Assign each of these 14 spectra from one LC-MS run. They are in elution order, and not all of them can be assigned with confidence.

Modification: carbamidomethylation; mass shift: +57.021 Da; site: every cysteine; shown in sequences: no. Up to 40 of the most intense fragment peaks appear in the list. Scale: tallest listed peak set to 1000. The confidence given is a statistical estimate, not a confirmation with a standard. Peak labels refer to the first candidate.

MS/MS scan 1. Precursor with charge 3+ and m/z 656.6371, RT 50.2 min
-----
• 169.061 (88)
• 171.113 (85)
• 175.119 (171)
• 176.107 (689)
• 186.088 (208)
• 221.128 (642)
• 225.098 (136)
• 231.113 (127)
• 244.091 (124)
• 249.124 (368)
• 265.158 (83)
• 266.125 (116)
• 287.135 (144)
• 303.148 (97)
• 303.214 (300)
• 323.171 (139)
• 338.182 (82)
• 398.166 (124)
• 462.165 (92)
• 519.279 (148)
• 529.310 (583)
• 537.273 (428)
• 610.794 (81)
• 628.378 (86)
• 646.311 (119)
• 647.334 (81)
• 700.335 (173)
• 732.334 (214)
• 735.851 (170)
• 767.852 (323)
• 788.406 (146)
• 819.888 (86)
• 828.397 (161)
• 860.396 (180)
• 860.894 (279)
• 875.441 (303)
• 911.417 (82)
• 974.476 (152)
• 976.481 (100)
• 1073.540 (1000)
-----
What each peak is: 175.119 = y1 +R; 303.214 = y2 +K; 529.310 = y4 +PE; 265.158 = y4 2+; 628.378 = y5 +V; 788.406 = y6 +C; 875.441 = y7 +S; 976.481 = y8 +T; 1073.540 = y9 +P; 537.273 = y9 2+; 610.794 = y10 2+ +M(+15.99); 646.311 = y11 2+ +A; 732.334 = y13 2+ +GN(+0.98); 767.852 = y14 2+ +A; 860.396 = y16 2+ +GQ; 249.124 = b2 +FT; 700.335 = y13-CH4SO 2+; 735.851 = y14-CH4SO 2+; 828.397 = y16-CH4SO 2+; 231.113 = b2-H2O; 221.128 = a2; 186.088 = internal GQ; 244.091 = internal AGN(+0.98); 287.135 = internal TGQ; 860.894 = y16 2+ iso1
Peptide matches:
1) FTGQAGN(+0.98)AM(+15.99)PTSCVPEKR	almost certain, 98%

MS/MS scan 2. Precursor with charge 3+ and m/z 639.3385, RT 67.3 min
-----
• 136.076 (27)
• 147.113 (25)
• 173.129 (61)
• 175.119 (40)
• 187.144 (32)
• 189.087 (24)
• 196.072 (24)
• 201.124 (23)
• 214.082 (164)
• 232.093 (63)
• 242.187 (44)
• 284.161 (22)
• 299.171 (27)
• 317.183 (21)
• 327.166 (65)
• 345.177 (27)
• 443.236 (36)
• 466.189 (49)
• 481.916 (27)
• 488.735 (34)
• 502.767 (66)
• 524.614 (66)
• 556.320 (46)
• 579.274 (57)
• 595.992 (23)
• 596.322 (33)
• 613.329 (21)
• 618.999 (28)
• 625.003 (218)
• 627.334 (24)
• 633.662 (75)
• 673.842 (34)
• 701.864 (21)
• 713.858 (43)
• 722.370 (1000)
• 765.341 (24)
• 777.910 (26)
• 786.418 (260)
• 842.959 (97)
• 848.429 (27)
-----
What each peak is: 175.119 = y1 +R; 443.236 = y4 +PNG; 556.320 = y5 +L; 848.429 = y7 +YE; 502.767 = y8 2+ +R; 673.842 = y11 2+ +QVD; 722.370 = y12 2+ +P; 786.418 = y13 2+ +K; 524.614 = y13 3+; 842.959 = y14 2+ +I; 595.992 = y15 3+ +T; 232.093 = b2 +(+43.01)-ST; 345.177 = b3 +I; 713.858 = y12-NH3 2+; 777.910 = y13-NH3 2+; 214.082 = b2-H2O; 327.166 = b3-H2O; 317.183 = a3; 633.662 = prec-NH3 3+; 242.187 = internal IK; 136.076 = immonium Y; 596.322 = y15 3+ iso1
Peptide matches:
1) (+43.01)-STIKPQVDRYELPNGR	highly likely, 85%
2) anything else	less likely, 15%

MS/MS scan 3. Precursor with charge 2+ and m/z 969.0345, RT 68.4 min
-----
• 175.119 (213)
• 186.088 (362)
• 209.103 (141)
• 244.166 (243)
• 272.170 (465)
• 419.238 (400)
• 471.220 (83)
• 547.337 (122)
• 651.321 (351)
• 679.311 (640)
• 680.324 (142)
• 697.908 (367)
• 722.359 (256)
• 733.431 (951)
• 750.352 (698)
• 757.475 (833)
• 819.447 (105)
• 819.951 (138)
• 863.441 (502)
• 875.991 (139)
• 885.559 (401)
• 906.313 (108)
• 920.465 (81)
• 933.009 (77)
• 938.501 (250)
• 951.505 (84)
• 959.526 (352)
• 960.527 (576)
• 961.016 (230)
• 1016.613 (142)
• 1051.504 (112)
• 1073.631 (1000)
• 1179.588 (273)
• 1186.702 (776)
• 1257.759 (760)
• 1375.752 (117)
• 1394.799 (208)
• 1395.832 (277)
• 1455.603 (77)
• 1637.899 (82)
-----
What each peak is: 175.119 = y1 +R; 272.170 = y2 +P; 419.238 = y3 +F; 547.337 = y4 +K; 757.475 = y6 +PL; 885.559 = y7 +K; 1016.613 = y8 +M; 1073.631 = y9 +G; 1186.702 = y10 +L; 1257.759 = y11 +A; 1394.799 = y12 +H; 697.908 = y12 2+; 733.431 = y13 2+ +A; 1637.899 = y15 +GD; 819.447 = y15 2+; 875.991 = y16 2+ +I; 933.009 = y17 2+ +N; 186.088 = b2 +AN; 471.220 = b5 +IGD; 679.311 = b7 +AH; 750.352 = b8 +A; 863.441 = b9 +L; 920.465 = b10 +G; 1051.504 = b11 +M; 1179.588 = b12 +K; 651.321 = a7; 722.359 = a8; 959.526 = prec-H2O 2+; 209.103 = internal AH; 819.951 = y15 2+ iso1
Peptide matches:
1) ANIGDAHALGMKPLKFPR at M+1	almost certain, 99%

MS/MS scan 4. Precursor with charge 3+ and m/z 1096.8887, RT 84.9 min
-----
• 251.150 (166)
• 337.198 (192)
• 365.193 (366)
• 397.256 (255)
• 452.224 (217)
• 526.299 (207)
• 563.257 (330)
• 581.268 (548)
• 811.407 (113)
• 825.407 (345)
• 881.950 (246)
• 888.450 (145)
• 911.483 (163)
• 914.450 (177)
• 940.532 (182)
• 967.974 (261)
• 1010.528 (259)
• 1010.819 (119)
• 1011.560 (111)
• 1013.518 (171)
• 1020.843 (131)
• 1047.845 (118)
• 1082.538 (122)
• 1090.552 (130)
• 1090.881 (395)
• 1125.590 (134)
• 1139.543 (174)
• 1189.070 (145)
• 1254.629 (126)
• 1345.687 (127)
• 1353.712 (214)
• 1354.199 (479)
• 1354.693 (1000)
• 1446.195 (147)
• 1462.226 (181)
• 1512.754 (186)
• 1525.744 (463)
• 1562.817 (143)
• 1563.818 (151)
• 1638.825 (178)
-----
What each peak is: 397.256 = y3 +HLK; 526.299 = y4 +E; 911.483 = y8; 1125.590 = y10 +DV; 1254.629 = y11 +E; 1353.712 = y12 +V; 1525.744 = y14 +GD; 1638.825 = y15 +L; 888.450 = y16 2+ +H; 1354.199 = y25 2+; 1462.226 = y27 2+ +SE; 1020.843 = y28 3+ +H; 365.193 = b4; 452.224 = b5 +S; 581.268 = b6 +E; 914.450 = b9 +PHV; 1013.518 = b10 +V; 1512.754 = b15; 825.407 = b16 2+ +H; 881.950 = b17 2+ +L; 967.974 = b19 2+ +GD; 1139.543 = b22 2+ +VED; 1189.070 = b23 2+ +V; 1446.195 = b28 2+; 811.407 = y15-NH3 2+; 1345.687 = y25-NH3 2+; 563.257 = b6-H2O; 337.198 = a4; 1090.552 = prec-H2O 3+; 1090.881 = prec-NH3 3+; 251.150 = internal HL; 1354.693 = y25 2+ iso1
Peptide matches:
1) GAVHSEPHVVTVNGQHLGDVEDVSNAIEHLK at M+1	almost certain, 99%

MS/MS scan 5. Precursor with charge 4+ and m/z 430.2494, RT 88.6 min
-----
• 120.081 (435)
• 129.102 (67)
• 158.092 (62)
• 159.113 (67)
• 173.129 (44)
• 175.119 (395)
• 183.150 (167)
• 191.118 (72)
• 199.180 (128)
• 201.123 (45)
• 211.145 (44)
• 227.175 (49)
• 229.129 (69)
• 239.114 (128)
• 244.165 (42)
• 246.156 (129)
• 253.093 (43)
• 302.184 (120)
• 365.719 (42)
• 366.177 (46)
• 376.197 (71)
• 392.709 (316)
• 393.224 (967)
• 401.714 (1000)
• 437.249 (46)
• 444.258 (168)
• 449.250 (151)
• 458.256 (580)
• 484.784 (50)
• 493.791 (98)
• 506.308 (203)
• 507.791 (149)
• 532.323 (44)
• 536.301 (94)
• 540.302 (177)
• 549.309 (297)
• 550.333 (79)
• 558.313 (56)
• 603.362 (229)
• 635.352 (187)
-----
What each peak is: 175.119 = y1 +R; 246.156 = y2 +A; 393.224 = y3 +F; 506.308 = y4 +I; 603.362 = y5 +P; 302.184 = y5 2+; 239.114 = b2 +HT; 437.249 = b4 +VV; 550.333 = b5 +L; 401.714 = b7 2+ +HD; 458.256 = b8 2+ +L; 507.791 = b9 2+ +V; 558.313 = b10 2+ +T; 158.092 = y1-NH3; 229.129 = y2-NH3; 376.197 = y3-NH3; 532.323 = b5-H2O; 392.709 = b7-H2O 2+; 449.250 = b8-H2O 2+; 549.309 = b10-H2O 2+; 173.129 = internal TV-CO; 183.150 = internal PI-CO; 201.123 = internal TV; 211.145 = internal PI; 253.093 = internal HD; 366.177 = internal LHD; 120.081 = immonium F
Peptide matches:
1) HTVVLHDLVTPIFAR	more likely than not, 75%
2) anything else	less likely, 25%

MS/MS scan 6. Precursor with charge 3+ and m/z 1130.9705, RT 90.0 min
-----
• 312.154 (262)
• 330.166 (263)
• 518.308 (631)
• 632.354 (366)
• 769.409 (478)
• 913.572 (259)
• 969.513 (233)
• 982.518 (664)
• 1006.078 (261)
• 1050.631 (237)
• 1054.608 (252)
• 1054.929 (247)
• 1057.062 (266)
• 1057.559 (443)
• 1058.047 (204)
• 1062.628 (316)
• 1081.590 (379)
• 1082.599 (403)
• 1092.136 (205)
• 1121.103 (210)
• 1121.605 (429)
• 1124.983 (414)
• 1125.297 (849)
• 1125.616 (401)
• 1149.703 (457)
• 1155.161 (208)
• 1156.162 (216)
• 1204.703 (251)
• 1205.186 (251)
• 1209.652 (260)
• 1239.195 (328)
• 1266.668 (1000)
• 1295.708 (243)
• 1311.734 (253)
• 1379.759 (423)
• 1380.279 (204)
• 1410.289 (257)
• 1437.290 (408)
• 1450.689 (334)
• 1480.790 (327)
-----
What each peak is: 518.308 = y4; 632.354 = y5 +N; 769.409 = y6 +H; 982.518 = y8 +NV; 1081.590 = y9 +V; 1209.652 = y10 +Q; 1266.668 = y11 +G; 1379.759 = y12 +L; 1480.790 = y13 +T; 1057.062 = y19 2+; 1121.103 = y20 2+ +K; 1239.195 = y22 2+ +HV; 1295.708 = y23 2+ +L; 1410.289 = y25 2+ +TK; 1054.608 = y28 3+ +TLK; 330.166 = b3 +LDT; 913.572 = b8; 1050.631 = b9 +H; 1149.703 = b10 +V; 1006.078 = b18 2+; 1062.628 = b19 2+ +L; 1155.161 = b21 2+ +GQ; 1204.703 = b22 2+ +V; 312.154 = b3-H2O; 1124.983 = prec-NH3 3+; 1057.559 = y19 2+ iso1; 1082.599 = y9 iso1; 1121.605 = y20 2+ iso1
Peptide matches:
1) LDTLKTKLHVKPSISTFTLGQVNVHNPFVR at M+1	almost certain, 99%

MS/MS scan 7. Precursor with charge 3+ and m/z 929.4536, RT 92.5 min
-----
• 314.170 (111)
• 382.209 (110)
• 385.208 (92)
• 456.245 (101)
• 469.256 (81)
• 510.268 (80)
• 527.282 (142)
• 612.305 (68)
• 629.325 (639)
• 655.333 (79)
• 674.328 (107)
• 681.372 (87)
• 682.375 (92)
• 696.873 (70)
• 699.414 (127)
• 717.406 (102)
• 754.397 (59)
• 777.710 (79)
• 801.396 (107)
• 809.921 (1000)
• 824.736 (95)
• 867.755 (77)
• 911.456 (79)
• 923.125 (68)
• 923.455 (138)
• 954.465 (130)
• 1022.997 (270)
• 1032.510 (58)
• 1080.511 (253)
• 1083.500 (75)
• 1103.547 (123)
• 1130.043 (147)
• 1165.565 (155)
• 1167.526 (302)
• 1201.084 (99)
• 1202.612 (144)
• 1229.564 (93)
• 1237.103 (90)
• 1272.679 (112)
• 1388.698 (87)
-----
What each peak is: 717.406 = y6; 696.873 = y11 2+; 809.921 = y13 2+ +PE; 954.465 = y16 2+ +SSD; 1022.997 = y17 2+ +H; 1080.511 = y18 2+ +D; 1130.043 = y19 2+ +V; 1165.565 = y20 2+ +A; 1201.084 = y21 2+ +A; 824.736 = y22 3+ +A; 867.755 = y23 3+ +E; 314.170 = b3 +ALE; 385.208 = b4 +A; 456.245 = b5 +A; 527.282 = b6 +A; 1167.526 = b12; 923.125 = prec-H2O 3+; 923.455 = prec-NH3 3+
Peptide matches:
1) ALEAAAVDHSSDPEKFREDLMNIAR at M+1	highly likely, 90%

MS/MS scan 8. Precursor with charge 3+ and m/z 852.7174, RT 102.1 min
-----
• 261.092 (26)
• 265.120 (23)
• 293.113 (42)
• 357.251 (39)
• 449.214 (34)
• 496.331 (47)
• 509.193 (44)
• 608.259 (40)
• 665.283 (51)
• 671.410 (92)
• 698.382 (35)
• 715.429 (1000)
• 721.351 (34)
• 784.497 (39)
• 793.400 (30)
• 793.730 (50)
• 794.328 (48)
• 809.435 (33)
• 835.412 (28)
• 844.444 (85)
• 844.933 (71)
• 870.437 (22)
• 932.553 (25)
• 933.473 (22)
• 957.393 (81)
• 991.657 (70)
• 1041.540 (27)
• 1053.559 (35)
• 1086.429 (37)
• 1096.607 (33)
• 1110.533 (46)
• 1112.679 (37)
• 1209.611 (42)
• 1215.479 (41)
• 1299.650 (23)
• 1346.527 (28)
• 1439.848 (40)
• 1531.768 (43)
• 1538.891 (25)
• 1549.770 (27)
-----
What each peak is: 449.214 = y4; 665.283 = y6 +SE; 794.328 = y7 +E; 957.393 = y8 +Y; 1086.429 = y9 +E; 1215.479 = y10 +E; 1346.527 = y11 +M; 698.382 = b6; 1110.533 = b10; 1209.611 = b11 +V
Peptide matches:
1) DKLNINPEDAVMEEYESECAAK at M+1	highly likely, 90%

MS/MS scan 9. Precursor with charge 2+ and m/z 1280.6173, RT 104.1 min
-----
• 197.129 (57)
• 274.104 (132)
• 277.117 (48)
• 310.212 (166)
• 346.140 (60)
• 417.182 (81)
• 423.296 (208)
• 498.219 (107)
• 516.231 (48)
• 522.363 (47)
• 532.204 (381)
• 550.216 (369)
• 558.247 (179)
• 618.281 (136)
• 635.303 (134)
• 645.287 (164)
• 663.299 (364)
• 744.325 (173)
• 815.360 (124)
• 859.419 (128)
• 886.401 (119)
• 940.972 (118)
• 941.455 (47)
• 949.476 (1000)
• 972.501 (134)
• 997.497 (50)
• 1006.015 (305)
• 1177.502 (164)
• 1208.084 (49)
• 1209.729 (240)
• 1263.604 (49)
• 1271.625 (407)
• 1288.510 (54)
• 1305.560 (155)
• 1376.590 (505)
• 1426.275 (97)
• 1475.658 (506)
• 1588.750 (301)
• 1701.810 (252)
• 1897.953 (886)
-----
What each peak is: 558.247 = y4; 744.325 = y5 +W; 815.360 = y6 +A; 886.401 = y7 +A; 1177.502 = y10 +N(-17.03)GH; 1305.560 = y11 +Q; 1376.590 = y12 +A; 1475.658 = y13 +V; 1588.750 = y14 +I; 1701.810 = y15 +L; 1897.953 = y17 +PV; 949.476 = y17 2+; 1006.015 = y18 2+ +I; 277.117 = b2 +EF; 550.216 = b5 +SAD; 663.299 = b6 +I; 859.419 = b8 +PV; 972.501 = b9 +L; 1288.510 = y11-NH3; 940.972 = y17-NH3 2+; 997.497 = y18-NH3 2+; 346.140 = b3-H2O; 417.182 = b4-H2O; 532.204 = b5-H2O; 645.287 = b6-H2O; 635.303 = a6; 1271.625 = prec-H2O 2+; 197.129 = internal PV; 274.104 = internal SAD; 310.212 = internal IPV; 423.296 = internal IPVL; 522.363 = internal PVLIV
Peptide matches:
1) EFSADIPVLIVAQN(-17.03)GHAAWCNHK	more likely than not, 65%
2) EFSADIPVLIVAQ(-17.03)NGHAAWCNHK	less likely, 5%
3) anything else	less likely, 30%
Too few site-determining ions to place the modification firmly.

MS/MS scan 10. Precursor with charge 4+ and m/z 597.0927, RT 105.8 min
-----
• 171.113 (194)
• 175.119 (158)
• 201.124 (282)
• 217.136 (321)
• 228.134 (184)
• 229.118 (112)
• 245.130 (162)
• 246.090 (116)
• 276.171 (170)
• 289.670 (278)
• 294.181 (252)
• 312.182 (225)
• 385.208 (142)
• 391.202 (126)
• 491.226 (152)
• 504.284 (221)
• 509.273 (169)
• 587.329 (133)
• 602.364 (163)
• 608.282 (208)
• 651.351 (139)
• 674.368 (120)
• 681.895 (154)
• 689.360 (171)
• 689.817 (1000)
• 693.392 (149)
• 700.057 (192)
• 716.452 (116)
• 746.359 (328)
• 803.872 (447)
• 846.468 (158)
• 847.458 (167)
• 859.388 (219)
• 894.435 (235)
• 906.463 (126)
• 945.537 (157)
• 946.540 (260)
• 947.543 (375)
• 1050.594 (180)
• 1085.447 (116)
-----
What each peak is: 693.392 = y6; 1050.594 = y9 +PFL; 681.895 = y12 2+ +PSK; 587.329 = y15 3+ +LFH; 171.113 = b2 +GL; 509.273 = b5-NH3
Peptide matches:
1) GLVQQVLFHPSKPFLFVATQK at M+1	more likely than not, 65%
2) anything else	less likely, 35%

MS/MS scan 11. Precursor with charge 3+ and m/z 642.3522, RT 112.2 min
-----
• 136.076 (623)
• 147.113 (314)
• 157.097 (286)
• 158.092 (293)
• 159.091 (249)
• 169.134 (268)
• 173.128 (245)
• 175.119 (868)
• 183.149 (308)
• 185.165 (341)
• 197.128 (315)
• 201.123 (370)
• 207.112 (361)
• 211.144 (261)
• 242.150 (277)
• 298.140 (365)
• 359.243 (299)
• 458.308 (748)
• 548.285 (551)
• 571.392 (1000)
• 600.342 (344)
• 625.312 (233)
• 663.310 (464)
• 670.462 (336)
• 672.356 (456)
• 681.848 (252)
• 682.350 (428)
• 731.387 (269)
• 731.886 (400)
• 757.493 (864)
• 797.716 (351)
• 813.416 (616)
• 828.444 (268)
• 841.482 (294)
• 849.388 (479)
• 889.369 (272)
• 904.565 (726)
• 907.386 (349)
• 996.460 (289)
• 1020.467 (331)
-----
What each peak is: 175.119 = y1 +R; 359.243 = y3 +IA; 458.308 = y4 +V; 571.392 = y5 +I; 670.462 = y6 +V; 757.493 = y7 +S; 904.565 = y8 +F; 907.386 = b8; 1020.467 = b9 +L; 158.092 = y1-NH3; 207.112 = a2
Peptide matches:
1) SFDREGQSLFSVIVIAR at M+1	almost certain, 99%

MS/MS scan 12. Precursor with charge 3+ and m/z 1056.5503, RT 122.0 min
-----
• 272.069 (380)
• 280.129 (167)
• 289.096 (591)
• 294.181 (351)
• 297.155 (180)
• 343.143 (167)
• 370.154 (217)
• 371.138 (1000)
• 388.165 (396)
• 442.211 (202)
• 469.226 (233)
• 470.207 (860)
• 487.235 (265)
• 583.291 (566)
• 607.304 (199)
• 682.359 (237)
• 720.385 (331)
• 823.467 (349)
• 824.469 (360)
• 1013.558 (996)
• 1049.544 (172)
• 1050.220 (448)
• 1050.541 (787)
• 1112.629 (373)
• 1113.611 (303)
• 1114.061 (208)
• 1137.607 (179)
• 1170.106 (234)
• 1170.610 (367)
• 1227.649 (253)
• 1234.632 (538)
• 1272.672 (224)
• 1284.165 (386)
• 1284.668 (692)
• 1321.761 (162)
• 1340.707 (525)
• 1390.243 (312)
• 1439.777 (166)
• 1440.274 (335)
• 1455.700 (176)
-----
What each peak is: 294.181 = y2 +KF; 1013.558 = y8; 1112.629 = y9 +V; 1227.649 = y10 +D; 1170.106 = y20 2+; 1234.632 = y21 2+ +E; 1284.165 = y22 2+ +V; 1340.707 = y23 2+ +L; 1390.243 = y24 2+ +V; 1439.777 = y25 2+ +V; 289.096 = b2 +QC; 388.165 = b3 +V; 487.235 = b4 +V; 272.069 = b2-NH3; 370.154 = b3-H2O; 371.138 = b3-NH3; 469.226 = b4-H2O; 470.207 = b4-NH3; 583.291 = b5-NH3; 682.359 = b6-NH3; 1050.220 = prec-H2O 3+; 1050.541 = prec-NH3 3+; 607.304 = internal PCHVL; 720.385 = internal PCHVLI; 1170.610 = y20 2+ iso1; 1284.668 = y22 2+ iso1; 1440.274 = y25 2+ iso1
Peptide matches:
1) QCVVLVELEDLNGKENVDVPCHVLIKF at M+1	highly likely, 90%

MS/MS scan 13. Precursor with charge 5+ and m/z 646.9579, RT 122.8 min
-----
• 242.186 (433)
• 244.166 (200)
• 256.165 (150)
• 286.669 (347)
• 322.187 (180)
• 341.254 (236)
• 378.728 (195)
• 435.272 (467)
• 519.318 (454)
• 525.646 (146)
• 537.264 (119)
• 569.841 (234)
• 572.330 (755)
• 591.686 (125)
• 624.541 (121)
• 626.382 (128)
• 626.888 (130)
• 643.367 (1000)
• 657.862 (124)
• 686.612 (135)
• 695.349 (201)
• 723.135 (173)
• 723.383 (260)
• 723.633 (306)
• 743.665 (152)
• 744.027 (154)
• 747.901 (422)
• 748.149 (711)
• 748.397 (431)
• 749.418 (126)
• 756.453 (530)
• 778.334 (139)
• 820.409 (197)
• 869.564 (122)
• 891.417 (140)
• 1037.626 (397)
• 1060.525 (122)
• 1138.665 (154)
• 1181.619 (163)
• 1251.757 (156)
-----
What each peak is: 435.272 = y3 +FIR; 572.330 = y4 +H; 286.669 = y4 2+; 643.367 = y5 +A; 322.187 = y5 2+; 756.453 = y6 +I; 378.728 = y6 2+; 1037.626 = y9 +PAI; 519.318 = y9 2+; 1138.665 = y10 +T; 569.841 = y10 2+; 1251.757 = y11 +I; 626.382 = y11 2+; 525.646 = y14 3+ +SHV; 591.686 = y16 3+ +VV; 242.186 = b2 +LK; 341.254 = b3 +V; 626.888 = y11 2+ iso1
Peptide matches:
1) LKVFDGNKNYYDVVSHVITPAIIAHFIR at M+1	highly likely, 85%
2) anything else	less likely, 15%

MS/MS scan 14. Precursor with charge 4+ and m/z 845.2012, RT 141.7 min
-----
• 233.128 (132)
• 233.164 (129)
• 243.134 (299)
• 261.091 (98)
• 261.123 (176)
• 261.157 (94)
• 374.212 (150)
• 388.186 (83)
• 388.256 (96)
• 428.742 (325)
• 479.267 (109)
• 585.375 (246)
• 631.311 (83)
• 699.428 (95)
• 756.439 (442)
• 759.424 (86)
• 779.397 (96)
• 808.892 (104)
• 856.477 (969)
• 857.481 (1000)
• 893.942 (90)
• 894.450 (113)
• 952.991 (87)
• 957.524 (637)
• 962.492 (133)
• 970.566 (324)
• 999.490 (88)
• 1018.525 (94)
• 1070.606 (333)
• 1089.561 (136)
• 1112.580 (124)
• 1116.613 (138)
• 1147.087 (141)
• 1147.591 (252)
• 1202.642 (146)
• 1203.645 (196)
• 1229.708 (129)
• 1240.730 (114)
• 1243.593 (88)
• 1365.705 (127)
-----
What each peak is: 388.256 = y4; 759.424 = y7 +EEL; 856.477 = y8 +P; 428.742 = y8 2+; 957.524 = y9 +T; 479.267 = y9 2+; 1070.606 = y10 +L; 243.134 = b2 +EI; 779.397 = b6; 388.186 = b3-H2O; 857.481 = y8 iso1
Peptide matches:
1) EIYPYILQQCKPVMEELGILTPEELGLAK at M+3	highly likely, 90%

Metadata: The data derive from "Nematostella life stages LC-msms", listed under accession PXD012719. Taxon: Nematostella vectensis. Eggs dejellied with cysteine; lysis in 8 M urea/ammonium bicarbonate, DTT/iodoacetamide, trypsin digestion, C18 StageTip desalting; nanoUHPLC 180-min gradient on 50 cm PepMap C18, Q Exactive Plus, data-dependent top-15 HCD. Proteolysis: trypsin. The fragments were produced by HCD.